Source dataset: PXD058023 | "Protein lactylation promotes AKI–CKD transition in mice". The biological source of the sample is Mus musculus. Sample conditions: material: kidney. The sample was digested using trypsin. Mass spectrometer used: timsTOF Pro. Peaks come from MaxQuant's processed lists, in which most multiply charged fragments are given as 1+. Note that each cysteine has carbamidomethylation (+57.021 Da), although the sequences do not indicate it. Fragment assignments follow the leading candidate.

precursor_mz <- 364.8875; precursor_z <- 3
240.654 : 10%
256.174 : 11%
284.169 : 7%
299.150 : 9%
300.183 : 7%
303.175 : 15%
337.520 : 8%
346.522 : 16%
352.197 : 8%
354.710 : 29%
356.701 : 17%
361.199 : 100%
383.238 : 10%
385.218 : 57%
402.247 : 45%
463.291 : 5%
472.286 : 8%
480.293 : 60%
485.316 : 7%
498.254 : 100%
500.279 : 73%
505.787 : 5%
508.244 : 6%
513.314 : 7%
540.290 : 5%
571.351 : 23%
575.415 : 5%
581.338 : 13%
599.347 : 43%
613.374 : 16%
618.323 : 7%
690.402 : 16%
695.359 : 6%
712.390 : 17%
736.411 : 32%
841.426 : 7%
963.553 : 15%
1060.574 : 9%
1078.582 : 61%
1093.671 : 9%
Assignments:
m/z 284.169: y(2)+
m/z 383.238: y(3)+
m/z 480.293: y(4)+
m/z 240.654: y(4)++
m/z 500.279: b(3)+
m/z 613.374: b(4)+
m/z 472.286: a(3)+
Best match: REK[hydroxyisobutyryl]LPVHK (confidence 0.90)
Theoretical neutral mass: 1091.6451 Da | Precursor mass error: -4.1 ppm | Backbone bonds with an ion: 4 of 7 | Protein match: Peroxisomal carnitine O-octanoyltransferase (Crot, Q9DC50) | Protein's organism: Mus musculus | Observed mass: 1091.641 Da | Order not shown by the fragments: R1-K3, H7-K8